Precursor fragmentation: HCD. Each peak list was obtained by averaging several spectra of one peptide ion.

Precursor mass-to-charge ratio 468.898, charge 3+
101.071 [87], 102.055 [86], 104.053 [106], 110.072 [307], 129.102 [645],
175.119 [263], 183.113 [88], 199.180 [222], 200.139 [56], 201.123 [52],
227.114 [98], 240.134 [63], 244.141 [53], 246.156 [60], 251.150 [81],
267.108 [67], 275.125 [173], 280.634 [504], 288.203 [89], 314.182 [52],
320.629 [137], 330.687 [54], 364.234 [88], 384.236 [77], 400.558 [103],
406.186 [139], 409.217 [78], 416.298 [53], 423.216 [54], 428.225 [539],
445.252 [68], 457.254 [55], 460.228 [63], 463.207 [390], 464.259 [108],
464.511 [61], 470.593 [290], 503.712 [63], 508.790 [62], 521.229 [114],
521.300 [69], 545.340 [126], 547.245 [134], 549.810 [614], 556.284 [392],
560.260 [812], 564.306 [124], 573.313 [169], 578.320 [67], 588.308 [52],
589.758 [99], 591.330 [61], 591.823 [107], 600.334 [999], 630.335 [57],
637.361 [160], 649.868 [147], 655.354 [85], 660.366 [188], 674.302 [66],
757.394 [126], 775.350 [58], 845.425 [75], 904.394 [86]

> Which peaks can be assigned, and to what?
102.055 -> immonium E | 110.072 -> immonium H | 175.119 -> y1 | 199.180 -> a2 | 246.156 -> y2 | 251.150 -> b4++ | 280.634 -> y5++ | 364.234 -> b3 | 406.186 -> y3 | 423.216 -> b7++ | 463.207 -> y4 | 521.229 -> y9++ | 560.260 -> y5 | 589.758 -> y10++ | 630.335 -> b5 | 674.302 -> y6 | 775.350 -> y7 | 845.425 -> b7 | 904.394 -> y8

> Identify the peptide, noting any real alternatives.
ILHHETNPGC(+57.02)AR 99%

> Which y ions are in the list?
y1, y2, y3, y4, y5, y6, y7, y8, y9 and y10.

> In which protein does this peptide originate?
UPF0313 protein YgiQ (ygiQ, Q46861), residues 313 to 324.

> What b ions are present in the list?
b3, b4, b5 and b7.

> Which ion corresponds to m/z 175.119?
The peak at m/z 175.119 is the ion y1, which here means the last residue (R), charge 1+.